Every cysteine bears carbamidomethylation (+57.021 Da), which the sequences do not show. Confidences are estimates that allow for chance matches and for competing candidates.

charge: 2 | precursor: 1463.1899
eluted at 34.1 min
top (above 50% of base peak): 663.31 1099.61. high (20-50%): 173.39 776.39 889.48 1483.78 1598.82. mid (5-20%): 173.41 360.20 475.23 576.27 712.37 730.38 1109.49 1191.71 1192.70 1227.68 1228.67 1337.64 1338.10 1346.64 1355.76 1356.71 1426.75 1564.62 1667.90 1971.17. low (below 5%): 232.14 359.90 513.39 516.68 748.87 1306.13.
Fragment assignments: 232.14 y2 +GR, 360.20 y3 +Q, 475.23 y4 +D, 576.27 y5 +T, 663.31 y6 +S, 776.39 y7 +L, 889.48 y8 +L, 1099.61 y10 +PI, 1227.68 y11 +Q, 1426.75 y13 +AQ, 1483.78 y14 +G, 1598.82 y15 +N(deam), 1109.49 b10, 1337.64 y25-NH3(2+), 730.38 b7-H2O
Best candidate: FSPTTTLSNCAM(ox)N(deam)GAQQPILLSTDQGR (high)
Mods: oxidation on M12 and deamidation on N13; Share of listed intensity explained: 72%; Taxon: Ferrimicrobium acidiphilum; Precursor neutral mass: 2924.365 Da; Order not shown by the fragments: F1-C10, A11-M12, A15-Q16, P18-I19, G26-R27

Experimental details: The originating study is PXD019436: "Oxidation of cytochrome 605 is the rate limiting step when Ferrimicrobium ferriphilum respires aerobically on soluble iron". Organism: Ferrimicrobium acidiphilum DSM 19497. Recorded for this sample: run type: fraction series; strain: DSM 19497; material: cells; fraction: basic reverse phase fraction 11. The digesting enzyme was trypsin. Spectra from Orbitrap Fusion, fragmentation method HCD.